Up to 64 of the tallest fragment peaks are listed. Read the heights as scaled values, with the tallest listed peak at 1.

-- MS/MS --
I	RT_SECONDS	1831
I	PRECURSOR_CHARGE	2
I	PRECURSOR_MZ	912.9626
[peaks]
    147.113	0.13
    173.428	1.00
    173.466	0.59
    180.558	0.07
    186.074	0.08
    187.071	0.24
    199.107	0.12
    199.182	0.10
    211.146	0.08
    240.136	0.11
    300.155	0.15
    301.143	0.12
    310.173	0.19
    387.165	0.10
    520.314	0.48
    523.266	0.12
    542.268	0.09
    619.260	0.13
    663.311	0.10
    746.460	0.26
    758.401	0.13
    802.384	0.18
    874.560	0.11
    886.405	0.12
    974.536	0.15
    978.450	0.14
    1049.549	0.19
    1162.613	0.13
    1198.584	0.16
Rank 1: GEIEAYLYQHTPLYK
Estimated confidence: almost certain, 99%
Alternative assignments: none found
Modified residues: none
Bonds covered: 7 of 14
Measured neutral mass: 1823.911 Da
Termini: one end was not made by the enzyme
Residues whose order the peaks leave open: G1-E2, E4-Y6, Y8-T11, P12-L13
Ions assigned: {"y(4)": 520.314, "b(2)": 187.071, "y(2)": 310.173, "y(8)": 1049.549, "b(3)": 300.155, "y(1)": 147.113, "y(9)": 1162.613, "b(6)": 663.311, "internal-LYQH": 542.268}

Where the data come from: The sample under study is from Fusobacterium nucleatum subsp. nucleatum ATCC 23726. Experimental condition: strain: ATCC 23726. Digest: trypsin. Mass spectrometer: Orbitrap Fusion. Fragmentation method: HCD.